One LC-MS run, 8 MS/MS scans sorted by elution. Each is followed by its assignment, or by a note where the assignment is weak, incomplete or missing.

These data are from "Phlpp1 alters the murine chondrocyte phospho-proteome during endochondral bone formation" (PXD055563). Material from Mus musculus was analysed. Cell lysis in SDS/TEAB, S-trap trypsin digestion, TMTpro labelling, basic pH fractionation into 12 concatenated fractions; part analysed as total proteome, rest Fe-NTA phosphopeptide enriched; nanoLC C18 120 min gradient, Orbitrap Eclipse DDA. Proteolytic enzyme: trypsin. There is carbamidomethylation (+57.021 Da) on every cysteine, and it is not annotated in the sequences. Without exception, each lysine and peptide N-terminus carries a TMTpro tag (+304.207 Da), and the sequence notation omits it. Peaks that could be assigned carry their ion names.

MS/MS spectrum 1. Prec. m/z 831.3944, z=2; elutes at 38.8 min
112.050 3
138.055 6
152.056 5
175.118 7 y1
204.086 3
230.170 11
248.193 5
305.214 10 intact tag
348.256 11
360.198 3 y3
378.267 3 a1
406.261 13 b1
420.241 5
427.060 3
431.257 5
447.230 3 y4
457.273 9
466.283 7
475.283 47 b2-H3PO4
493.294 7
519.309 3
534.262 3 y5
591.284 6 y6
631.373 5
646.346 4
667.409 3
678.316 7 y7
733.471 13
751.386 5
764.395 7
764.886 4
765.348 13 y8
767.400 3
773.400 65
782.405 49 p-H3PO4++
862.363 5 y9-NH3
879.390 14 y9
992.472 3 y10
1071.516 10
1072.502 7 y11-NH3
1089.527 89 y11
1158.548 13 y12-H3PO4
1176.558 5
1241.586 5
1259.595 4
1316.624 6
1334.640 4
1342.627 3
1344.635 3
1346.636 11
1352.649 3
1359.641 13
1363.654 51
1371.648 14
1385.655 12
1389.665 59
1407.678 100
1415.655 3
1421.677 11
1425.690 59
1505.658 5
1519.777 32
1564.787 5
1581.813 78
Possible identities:
- TS(ph)PLNSSGSSQGR (confidence 0.99)
Precursor error: +0.0 ppm
Cleavages seen: 11 of 12
Order taken from the database: Q11-G12

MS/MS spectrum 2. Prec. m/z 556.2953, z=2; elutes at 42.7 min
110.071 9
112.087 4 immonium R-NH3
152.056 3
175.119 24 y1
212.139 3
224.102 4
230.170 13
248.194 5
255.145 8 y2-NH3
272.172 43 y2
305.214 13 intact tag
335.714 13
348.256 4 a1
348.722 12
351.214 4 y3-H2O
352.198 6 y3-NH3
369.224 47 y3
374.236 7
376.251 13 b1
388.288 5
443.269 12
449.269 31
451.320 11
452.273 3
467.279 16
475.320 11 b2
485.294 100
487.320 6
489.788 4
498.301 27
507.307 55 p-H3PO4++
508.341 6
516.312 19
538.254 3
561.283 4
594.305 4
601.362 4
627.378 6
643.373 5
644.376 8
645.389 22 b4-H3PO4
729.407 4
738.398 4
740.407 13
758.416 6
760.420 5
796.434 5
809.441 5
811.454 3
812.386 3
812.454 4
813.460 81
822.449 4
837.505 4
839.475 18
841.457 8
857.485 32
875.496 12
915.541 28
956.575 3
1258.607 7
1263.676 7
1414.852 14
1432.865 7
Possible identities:
- AVTS(ph)PPR (confidence 0.95)
Precursor error: +0.1 ppm
Cleavages seen: 5 of 6
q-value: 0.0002
Order taken from the database: T3-S4

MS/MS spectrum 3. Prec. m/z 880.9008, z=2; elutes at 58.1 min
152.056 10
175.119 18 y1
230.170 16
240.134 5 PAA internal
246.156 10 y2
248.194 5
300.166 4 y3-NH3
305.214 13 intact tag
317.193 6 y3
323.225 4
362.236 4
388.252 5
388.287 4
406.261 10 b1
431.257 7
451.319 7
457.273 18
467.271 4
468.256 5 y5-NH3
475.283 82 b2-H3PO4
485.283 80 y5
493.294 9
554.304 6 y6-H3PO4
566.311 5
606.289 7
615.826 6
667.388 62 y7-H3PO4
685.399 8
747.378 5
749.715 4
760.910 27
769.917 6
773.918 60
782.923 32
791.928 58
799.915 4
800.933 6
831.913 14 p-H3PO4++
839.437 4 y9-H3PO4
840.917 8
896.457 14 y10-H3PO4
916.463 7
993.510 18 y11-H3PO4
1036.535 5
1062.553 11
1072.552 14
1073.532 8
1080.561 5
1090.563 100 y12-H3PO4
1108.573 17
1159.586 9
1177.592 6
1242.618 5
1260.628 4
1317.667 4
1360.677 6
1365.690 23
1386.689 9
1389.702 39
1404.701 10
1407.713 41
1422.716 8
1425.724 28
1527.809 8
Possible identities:
- TS(ph)PPGGDLS(ph)PAAAR (confidence 0.95)
- T(ph)SPPGGDLS(ph)PAAAR (confidence 0.05)
Same sequence; the site is what is uncertain.
Precursor error: +0.1 ppm
Cleavages seen: 5 of 13
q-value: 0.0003
Order taken from the database: S2-S9, P10-A11

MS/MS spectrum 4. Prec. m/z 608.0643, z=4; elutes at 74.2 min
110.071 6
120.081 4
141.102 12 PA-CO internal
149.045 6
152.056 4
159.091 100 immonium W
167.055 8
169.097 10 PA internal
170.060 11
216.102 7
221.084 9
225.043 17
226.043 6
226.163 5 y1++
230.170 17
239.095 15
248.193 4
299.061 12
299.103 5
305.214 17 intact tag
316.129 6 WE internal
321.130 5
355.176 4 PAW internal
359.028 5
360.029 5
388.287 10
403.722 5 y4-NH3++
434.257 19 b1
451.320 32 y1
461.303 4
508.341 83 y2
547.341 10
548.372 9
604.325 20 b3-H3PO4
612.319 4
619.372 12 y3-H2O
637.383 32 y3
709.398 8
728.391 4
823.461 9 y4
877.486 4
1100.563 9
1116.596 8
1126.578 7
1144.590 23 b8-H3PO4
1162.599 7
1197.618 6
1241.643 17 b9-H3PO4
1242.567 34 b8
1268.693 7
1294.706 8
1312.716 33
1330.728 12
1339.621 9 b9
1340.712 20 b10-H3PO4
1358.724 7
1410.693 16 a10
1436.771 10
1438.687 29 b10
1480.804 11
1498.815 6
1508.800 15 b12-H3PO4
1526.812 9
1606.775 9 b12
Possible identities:
- ETS(ph)PTRGEPVPAWEGK (confidence 0.80)
- ET(ph)SPTRGEPVPAWEGK (confidence 0.15)
Same sequence; the site is what is uncertain.

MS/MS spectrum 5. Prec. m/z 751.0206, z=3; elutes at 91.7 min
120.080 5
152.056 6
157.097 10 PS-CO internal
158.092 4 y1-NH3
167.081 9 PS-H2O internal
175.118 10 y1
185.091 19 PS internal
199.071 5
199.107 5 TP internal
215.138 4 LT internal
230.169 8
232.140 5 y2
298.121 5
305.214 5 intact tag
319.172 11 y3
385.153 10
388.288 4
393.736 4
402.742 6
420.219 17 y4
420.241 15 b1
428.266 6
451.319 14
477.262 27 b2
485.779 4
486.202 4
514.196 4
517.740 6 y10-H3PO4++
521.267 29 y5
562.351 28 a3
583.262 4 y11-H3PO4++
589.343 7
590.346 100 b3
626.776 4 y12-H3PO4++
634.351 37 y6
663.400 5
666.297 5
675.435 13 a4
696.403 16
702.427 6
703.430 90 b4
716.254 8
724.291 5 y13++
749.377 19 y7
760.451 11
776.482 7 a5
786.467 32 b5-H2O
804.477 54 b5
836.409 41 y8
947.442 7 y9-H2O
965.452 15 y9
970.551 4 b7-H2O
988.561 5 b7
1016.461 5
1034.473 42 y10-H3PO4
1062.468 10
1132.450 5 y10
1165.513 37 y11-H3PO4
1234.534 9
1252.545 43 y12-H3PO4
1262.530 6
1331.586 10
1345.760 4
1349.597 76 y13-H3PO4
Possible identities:
- DGLLTPSMS(ph)ESDLTTSGR (confidence 0.99)
Precursor error: -0.5 ppm
Cleavages seen: 16 of 17
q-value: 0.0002
Order taken from the database: P6-S7

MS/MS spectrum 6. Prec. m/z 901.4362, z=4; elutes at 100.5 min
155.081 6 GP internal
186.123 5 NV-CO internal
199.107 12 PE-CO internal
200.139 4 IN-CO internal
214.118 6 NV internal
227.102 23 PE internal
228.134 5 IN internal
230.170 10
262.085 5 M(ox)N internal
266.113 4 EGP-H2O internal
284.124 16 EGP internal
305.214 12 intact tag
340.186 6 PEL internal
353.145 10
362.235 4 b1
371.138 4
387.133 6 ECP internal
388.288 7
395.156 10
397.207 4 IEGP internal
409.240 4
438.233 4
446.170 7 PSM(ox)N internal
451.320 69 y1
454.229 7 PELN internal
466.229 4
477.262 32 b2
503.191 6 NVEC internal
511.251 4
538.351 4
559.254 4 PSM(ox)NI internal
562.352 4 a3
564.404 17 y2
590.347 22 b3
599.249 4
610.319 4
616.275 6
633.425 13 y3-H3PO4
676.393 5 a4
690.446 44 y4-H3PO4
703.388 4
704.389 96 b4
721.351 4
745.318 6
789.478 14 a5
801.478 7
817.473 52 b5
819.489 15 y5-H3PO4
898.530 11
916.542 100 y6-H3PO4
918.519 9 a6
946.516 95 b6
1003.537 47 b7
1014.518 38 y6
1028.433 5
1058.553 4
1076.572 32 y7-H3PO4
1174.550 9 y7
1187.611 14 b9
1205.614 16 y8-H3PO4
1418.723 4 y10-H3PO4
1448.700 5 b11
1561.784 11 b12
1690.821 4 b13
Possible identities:
- GDINIEGPSM(ox)NIEGPELNVECPEGS(ph)LK (confidence 0.99)
Precursor error: -0.6 ppm
Cleavages seen: 15 of 26
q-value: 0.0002
Order taken from the database: P8-S9, M10-N11, G14-E20, P22-S25

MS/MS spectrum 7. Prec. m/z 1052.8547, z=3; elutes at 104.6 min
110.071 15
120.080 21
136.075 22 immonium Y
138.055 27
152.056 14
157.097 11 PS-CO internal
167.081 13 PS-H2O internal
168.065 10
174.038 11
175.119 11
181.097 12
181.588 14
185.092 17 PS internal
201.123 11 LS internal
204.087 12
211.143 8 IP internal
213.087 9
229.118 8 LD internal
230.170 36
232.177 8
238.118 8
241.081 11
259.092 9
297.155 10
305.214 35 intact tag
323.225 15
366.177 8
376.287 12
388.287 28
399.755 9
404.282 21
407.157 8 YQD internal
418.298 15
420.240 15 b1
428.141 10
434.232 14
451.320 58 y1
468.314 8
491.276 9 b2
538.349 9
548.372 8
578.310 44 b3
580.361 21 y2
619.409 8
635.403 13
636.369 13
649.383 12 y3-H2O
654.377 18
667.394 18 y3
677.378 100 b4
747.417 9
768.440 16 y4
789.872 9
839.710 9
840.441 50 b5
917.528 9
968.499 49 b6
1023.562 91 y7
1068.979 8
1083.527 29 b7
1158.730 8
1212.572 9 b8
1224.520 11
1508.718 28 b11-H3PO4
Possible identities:
- DASVYQDES(ph)NLSVLDIPSATSEK (confidence 0.90)
- DASVYQDESNLS(ph)VLDIPSATSEK (confidence 0.10)
Same sequence; the site is what is uncertain.
Precursor error: +0.5 ppm
Cleavages seen: 13 of 22
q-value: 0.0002
Order taken from the database: S9-I16, P17-A19

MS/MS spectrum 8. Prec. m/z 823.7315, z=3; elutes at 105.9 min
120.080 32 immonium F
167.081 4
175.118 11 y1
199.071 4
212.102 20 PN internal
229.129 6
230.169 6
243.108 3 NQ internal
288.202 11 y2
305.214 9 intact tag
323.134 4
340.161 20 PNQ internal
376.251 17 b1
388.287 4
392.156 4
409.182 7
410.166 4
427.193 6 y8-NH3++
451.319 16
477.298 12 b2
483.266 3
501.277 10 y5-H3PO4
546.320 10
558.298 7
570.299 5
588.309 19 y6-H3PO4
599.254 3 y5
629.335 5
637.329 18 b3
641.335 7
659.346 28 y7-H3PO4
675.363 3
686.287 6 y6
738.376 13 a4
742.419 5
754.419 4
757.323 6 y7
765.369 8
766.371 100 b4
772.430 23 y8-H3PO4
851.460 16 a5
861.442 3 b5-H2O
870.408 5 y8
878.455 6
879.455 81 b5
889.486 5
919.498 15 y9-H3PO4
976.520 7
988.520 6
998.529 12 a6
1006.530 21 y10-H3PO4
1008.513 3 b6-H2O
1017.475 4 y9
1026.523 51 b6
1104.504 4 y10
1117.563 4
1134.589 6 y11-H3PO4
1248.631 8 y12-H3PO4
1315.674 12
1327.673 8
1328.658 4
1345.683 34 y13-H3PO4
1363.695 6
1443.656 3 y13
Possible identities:
- ATCELFPNQSFLASGSS(ph)IR (confidence 0.65)
- ATCELFPNQSFLASGS(ph)SIR (confidence 0.30)
Same sequence; the site is what is uncertain.